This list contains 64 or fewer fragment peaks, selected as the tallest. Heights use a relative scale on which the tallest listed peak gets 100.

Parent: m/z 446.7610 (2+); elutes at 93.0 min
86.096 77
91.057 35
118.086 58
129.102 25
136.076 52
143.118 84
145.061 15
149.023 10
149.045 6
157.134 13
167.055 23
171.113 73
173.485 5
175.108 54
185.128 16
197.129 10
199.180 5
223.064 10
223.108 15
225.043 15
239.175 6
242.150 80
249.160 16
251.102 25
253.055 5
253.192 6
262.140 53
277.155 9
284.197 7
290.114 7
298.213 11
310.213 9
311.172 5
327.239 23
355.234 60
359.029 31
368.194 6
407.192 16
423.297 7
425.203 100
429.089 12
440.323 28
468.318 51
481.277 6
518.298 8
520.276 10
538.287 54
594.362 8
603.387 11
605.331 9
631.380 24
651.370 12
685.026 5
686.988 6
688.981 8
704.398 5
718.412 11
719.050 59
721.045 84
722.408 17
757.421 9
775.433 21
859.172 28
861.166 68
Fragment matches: 86.10 Imm-L/I, 118.09 y1, 136.08 Imm-Y, 143.12 a2, 145.06 int SG, 157.13 int LA-CO, 171.11 b2, 175.11 y2, 185.13 int LA, 223.11 int YS-CO, 242.15 b3, 249.16 int LY-CO, 251.10 int YS, 262.14 y3, 277.16 int LY, 298.21 int LAL, 327.24 a4, 355.23 b4, 407.19 y4-H2O, 425.20 y4, 440.32 a5, 468.32 b5, 520.28 y5-H2O, 538.29 y5, 603.39 a6, 631.38 b6, 651.37 y6, 704.40 y7-H2O, 718.41 b7, 722.41 y7, 757.42 b8-H2O, 775.43 b8
Suggested sequence: GLALLYSGV
Probability: 0.99
PTMs: none; Monoisotopic mass: 891.5066 Da; Share of listed intensity explained: 67%; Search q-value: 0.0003; Protein match: V-type proton ATPase 21 kDa proteolipid subunit c'' (ATP6V0B, Q99437); Precursor neutral mass: 891.507 Da

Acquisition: Sample: Homo sapiens. Enzyme field: none; sample not digested. MS/MS acquired on Orbitrap Fusion.